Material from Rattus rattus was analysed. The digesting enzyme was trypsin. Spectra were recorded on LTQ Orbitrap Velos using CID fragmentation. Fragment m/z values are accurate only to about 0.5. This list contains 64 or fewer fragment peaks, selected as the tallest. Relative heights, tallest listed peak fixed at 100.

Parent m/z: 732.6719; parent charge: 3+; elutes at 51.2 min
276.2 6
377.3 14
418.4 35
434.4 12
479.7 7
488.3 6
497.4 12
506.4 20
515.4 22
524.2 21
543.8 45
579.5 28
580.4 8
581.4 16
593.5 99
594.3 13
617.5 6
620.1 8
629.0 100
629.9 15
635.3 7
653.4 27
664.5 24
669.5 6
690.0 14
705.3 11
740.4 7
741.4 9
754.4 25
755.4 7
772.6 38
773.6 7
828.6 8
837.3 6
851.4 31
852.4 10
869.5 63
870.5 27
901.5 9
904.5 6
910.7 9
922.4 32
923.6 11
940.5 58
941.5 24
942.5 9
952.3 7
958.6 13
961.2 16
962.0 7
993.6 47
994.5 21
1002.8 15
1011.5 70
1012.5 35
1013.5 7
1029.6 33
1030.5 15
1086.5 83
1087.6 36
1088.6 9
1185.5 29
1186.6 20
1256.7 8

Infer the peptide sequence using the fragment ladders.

The precursor's neutral mass is 2194.994 Da, given m/z 732.6719 and charge 3+.

The y ladder begins at 19.018 (water plus a proton) and is read from the C-terminus:
y2 276.2: +257.2 = a gap (could be A + W, or C(+57.02) + P, or E + Q, or R + T, in either order)
y3 377.3: +101.1 = T
y4 524.2: +146.9 = maybe F, or M(+15.99)
y5 653.4: +129.2 = E
y6 754.4: +101.0 = T
y7 869.5: +115.1 = D
y8 940.5: +71.0 = A
The gap from the last y ion to the whole peptide (MH+) is 1255.5, which corresponds to residues not identified by this step

b series (read from the N-terminus; start 1.007, a proton):
b1 418.4: +417.4 = L/I with the terminal +304.21
b2 581.4: +163.0 = Y
b3 741.4: +160.0 = C(+57.02)
b4 901.5: +160.1 = C(+57.02)
b5 958.6: +57.1 = G
b6 1029.6: +71.0 = A
b7 1086.5: +56.9 = G
b8 1185.5: +99.0 = V
b9 1256.7: +71.2 = A

That gives [iTRAQ8plex]-LYC[Carbamidomethyl]C[Carbamidomethyl]GAGVAADTE[146.9 Da]T[257.2 Da]; these steps do not settle the rest. L stands for leucine or isoleucine, which have the same mass.

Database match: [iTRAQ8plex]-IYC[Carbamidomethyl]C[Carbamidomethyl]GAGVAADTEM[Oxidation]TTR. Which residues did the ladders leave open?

146.9: M[Oxidation], 147.035 by calculation
257.2: TR, 257.149 by calculation
Peptide mass: 2194.996 Da (calculated).

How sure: very high, 99%
Peak assignments:
629.0 → b9^2
593.5 → b8^2
1086.5 → b7
1011.5 → y9 or b16^2
869.5 → y7
940.5 → y8
543.8 → b7^2
772.6 → b12^2
1087.6 → b7 M+1
418.4 → b1
1029.6 → b6
851.4 → y7-18
1185.5 → b8
653.4 → y5
870.5 → y7 M+1
754.4 → y6
941.5 → y8 M+1
664.5 → b10^2
524.2 → y4
506.4 → y9^2 or y4-18
1186.6 → b8 M+1
581.4 → b2
961.2 → b15^2
1030.5 → b6 M+1
377.3 → y3
958.6 → b5
497.4 → y9-18^2
910.7 → b14^2
741.4 → b3
901.5 → b4
1256.7 → b9
635.3 → y5-18
755.4 → y6 M+1
276.2 → y2